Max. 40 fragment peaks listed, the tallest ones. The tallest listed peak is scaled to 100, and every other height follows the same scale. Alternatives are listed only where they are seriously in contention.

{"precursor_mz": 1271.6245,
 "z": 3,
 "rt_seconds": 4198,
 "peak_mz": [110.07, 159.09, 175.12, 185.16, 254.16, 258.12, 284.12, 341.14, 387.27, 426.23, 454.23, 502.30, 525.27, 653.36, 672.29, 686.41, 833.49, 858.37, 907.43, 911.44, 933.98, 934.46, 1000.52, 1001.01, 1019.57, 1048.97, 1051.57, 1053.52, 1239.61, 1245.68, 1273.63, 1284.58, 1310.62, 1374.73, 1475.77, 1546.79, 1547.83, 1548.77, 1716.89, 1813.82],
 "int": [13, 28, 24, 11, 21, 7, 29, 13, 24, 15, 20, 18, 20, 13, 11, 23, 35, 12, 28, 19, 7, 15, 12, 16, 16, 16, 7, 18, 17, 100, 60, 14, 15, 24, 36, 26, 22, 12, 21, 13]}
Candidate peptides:
#1 RPEAAKEEAAWASSSAGNPADGLATEPESVFALDVLR - 0.90
Mods: none; Mass error: -3.6 ppm; Bond coverage: 20 of 36; Observed mass: 3811.852 Da; Stretches of unproven order: R1-P2, E3-A4, S13-N18, P19-D21, G22-L23, P27-E28, S29-V30, A32-L33, V35-L36
Fragment matches: imm W at 159.09, y(1) at 175.12, b(2) at 254.16, int AW at 258.12, int PAD at 284.12, int PADG at 341.14, y(3) at 387.27, b(4) at 454.23, y(4) at 502.30, b(5) at 525.27, b(6) at 653.36, y(6) at 686.41, y(7) at 833.49, b(18)(2+) at 907.43, b(8) at 911.44, y(19)(2+) at 1000.52, y(9) at 1019.57, b(21)(2+) at 1048.97, b(10) at 1053.52, b(11) at 1239.61, y(11) at 1245.68, b(26)(2+) at 1284.58, b(12) at 1310.62, y(12) at 1374.73, y(13) at 1475.77, y(14) at 1546.79, y(16) at 1716.89, b(18) at 1813.82

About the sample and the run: The biological source of the sample is Homo sapiens. The protease used was trypsin. Instrument: Q Exactive; fragmentation: HCD.